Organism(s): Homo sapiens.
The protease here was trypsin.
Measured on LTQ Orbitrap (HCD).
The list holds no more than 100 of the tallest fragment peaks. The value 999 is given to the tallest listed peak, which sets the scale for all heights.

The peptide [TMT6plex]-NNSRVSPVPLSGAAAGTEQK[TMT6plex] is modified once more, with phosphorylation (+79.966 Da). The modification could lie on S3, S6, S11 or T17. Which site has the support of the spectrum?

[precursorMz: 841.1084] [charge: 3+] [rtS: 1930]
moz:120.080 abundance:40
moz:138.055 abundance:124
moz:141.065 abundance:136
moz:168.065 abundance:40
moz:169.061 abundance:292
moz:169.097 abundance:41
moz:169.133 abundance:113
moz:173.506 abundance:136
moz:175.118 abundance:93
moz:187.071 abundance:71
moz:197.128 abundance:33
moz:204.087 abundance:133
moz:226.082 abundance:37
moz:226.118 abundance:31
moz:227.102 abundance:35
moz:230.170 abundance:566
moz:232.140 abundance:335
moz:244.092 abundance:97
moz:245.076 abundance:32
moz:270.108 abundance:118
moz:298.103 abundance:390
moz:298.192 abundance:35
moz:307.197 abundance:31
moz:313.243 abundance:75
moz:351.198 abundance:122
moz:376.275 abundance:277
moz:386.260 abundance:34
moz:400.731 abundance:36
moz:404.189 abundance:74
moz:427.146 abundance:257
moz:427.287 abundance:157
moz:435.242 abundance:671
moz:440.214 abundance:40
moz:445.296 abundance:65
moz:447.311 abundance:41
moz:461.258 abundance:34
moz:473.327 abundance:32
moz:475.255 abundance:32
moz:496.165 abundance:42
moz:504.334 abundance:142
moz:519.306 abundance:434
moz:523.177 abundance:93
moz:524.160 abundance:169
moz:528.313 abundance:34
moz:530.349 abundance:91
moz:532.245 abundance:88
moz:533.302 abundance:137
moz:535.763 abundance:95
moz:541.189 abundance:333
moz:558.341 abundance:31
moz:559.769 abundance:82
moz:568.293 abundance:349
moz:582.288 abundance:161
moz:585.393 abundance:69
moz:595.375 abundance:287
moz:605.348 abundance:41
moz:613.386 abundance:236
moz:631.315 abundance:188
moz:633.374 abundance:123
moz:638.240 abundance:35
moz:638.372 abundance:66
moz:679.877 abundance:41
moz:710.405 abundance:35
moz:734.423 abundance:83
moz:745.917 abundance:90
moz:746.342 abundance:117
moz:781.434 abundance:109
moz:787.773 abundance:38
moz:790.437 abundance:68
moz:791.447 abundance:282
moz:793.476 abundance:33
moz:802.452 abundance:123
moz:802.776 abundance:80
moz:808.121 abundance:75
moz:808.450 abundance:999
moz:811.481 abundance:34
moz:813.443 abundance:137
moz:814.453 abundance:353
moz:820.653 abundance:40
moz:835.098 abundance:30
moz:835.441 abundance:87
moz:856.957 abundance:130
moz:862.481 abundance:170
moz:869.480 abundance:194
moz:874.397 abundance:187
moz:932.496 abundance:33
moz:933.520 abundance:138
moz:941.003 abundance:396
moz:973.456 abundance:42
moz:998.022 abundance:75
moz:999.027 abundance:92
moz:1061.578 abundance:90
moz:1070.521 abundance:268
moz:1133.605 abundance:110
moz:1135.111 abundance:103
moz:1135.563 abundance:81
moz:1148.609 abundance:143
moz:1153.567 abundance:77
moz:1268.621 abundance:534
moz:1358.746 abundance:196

On the basis of b_4^2 at 351.198 and b_5^2 at 400.731, the site that fits is S6, not S3. b_8^2 at 582.288, y_10 at 1148.609 and y_12 at 1358.746 can be matched with the modification on S6, but not with it on S11. The observation of y_5 at 791.447, y_6 at 862.481 and y_12 at 1358.746 is consistent with S6 and inconsistent with T17. Site: S6. Peptide: [TMT6plex]-NNSRVS[Phospho]PVPLSGAAAGTEQK[TMT6plex].

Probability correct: 99%
Fragment matches: 808.450 = p-98^3 | 435.242 = b_6-98^2 | 230.170 = intact tag | 791.447 = y_5 | 376.275 = y_1 | 1358.746 = y_12 | 869.480 = b_6-98 | 862.481 = y_6 | 582.288 = b_8^2 | 1148.609 = y_10 | 504.334 = y_2 | 933.520 = y_7 | 533.302 = b_8-98^2 | 633.374 = y_3 | 351.198 = b_4^2 | 781.434 = b_14-98^2 | 1061.578 = y_9 | 745.917 = b_13-98^2 | 835.441 = p-17^3 | 734.423 = y_4 | 638.372 = b_10-98^2 | 679.877 = y_12^2 | 400.731 = b_5^2 | 710.405 = b_12-98^2